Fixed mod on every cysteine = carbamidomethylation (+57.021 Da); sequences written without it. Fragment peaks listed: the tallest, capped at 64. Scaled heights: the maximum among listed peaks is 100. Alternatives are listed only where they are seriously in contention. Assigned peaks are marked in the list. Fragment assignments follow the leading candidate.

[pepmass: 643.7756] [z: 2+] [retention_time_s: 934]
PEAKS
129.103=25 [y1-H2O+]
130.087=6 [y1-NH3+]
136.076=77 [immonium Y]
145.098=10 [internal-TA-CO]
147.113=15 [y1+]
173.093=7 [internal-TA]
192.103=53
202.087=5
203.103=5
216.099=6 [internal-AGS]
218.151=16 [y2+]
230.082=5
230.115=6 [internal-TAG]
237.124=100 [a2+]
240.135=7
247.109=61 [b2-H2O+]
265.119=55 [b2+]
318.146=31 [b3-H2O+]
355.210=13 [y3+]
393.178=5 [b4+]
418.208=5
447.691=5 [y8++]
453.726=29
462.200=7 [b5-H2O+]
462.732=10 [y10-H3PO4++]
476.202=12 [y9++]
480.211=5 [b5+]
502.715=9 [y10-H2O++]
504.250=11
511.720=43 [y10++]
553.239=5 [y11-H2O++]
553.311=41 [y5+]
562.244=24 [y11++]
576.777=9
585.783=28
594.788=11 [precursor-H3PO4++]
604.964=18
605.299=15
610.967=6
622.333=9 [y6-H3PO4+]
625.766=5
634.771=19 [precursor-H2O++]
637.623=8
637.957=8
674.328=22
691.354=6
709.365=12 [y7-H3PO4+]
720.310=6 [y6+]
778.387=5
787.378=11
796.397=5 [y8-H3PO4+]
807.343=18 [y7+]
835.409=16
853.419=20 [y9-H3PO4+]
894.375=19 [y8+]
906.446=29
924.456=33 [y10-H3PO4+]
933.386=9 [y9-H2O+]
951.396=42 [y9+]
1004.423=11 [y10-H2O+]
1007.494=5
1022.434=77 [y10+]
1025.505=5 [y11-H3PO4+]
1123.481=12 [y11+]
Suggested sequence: YTAGSSS[+79.9663]PTHAK
Match probability: 0.99
Elemental formula: C51H80N15O22P
Monoisotopic mass: 1285.5340 Da
Mass error: +2.1 ppm
Share of listed intensity explained: 75%
Bond coverage: 10 of 11
Neutral mass: 1285.537 Da
Termini: one end was not made by the enzyme

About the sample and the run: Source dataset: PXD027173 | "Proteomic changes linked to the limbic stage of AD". Organism(s): Homo sapiens. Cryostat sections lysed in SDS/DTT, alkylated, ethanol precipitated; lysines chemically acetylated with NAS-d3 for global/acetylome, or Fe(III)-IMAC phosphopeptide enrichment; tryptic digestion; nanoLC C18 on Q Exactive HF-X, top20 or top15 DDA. Conditions of this sample: material: brain tissue, perirhinal cortex; clinical group: Alzheimer's disease (Braak stage III-IV); extract: Fe(III)-IMAC phosphopeptide enrichment. The protease here was trypsin. Note that fragmentation was by HCD.